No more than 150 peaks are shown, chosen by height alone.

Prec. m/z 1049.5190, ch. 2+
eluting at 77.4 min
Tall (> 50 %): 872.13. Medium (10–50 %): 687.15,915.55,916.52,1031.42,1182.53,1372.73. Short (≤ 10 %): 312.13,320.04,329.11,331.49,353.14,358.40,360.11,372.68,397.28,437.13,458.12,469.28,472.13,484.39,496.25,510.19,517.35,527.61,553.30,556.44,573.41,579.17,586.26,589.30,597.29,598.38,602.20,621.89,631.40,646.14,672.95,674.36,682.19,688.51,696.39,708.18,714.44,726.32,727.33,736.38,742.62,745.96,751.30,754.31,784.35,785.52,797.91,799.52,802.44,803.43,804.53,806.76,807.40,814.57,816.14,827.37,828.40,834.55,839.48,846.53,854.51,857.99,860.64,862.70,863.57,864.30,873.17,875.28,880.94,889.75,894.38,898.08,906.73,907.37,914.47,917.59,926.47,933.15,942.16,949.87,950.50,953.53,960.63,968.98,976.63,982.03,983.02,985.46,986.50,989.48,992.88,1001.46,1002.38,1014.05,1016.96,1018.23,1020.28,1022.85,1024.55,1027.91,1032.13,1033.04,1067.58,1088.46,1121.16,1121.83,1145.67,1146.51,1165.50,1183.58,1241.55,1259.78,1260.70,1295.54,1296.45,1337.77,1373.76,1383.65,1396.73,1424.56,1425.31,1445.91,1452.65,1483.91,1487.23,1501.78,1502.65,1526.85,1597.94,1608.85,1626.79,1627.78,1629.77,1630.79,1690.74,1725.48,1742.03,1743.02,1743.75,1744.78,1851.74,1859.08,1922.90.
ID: [TMT6plex]-ELTTEIDNNIEQISSY
Reliability: high, 99%
Theoretical neutral mass: 2097.0316 Da
Precursor mass error: -3.9 ppm
Backbone bonds with an ion: 11 of 15
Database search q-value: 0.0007
Species: Homo sapiens
Assignments:
- y6+, 726.32
- y8+, 953.53
- y10+, 1182.53
- y11+, 1295.54
- y14+, 1626.79
- b3+, 573.41
- b4+, 674.36
- b5+, 803.43
- b6+, 916.52
- b7+, 1031.42
- b8+, 1145.67
- b9+, 1259.78
- b10+, 1372.73
- b11+, 1501.78
- b13+, 1743.02
- b13++, 872.13
- b9-H2O+, 1241.55
- b11-H2O+, 1483.91
- b5+ iso1, 804.53
- b6+ iso1, 917.59
- b8+ iso1, 1146.51
- y10+ iso1, 1183.58
- b9+ iso1, 1260.70
- y11+ iso1, 1296.45
- b10+ iso1, 1373.76
- b11+ iso1, 1502.65
- y14+ iso1, 1627.78

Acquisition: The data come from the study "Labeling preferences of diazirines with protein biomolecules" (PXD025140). Sample source (organism): Homo sapiens. Sample conditions: strain: SK-N-SH; material: cells; extract: streptavidin enrichment of probe-labelled proteins, tryptic peptides; fraction: fraction 2. The protein sample was treated with trypsin for digestion. The instrument was Orbitrap Fusion, and the fragmentation method was CID. Fragment tolerance: 0.5 m/z.